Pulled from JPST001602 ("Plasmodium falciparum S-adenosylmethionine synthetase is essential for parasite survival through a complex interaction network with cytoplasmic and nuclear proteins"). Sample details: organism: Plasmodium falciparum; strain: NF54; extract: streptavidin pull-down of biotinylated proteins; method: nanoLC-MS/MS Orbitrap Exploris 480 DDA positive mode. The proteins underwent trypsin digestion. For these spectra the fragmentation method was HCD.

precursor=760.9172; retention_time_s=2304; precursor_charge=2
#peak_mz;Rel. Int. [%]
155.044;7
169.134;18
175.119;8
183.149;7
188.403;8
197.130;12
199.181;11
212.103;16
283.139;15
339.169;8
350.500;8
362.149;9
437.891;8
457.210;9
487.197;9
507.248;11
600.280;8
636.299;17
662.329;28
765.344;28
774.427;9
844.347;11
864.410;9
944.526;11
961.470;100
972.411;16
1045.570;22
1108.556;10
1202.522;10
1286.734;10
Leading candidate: AYQLTGLNWIVSR (90%)
Calculated monoisotopic mass: 1519.8147 Da
Share of listed intensity explained: 13%
Bonds covered: 5 of 12
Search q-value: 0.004
Measured neutral mass: 1519.820 Da
Stretches of unproven order: A1-Y2, Q3-L4, G6-L7, N8-S12
Fragment matches: 1045.57 y(9), 944.53 y(8), 1286.73 y(11), 774.43 y(6), 175.12 y(1)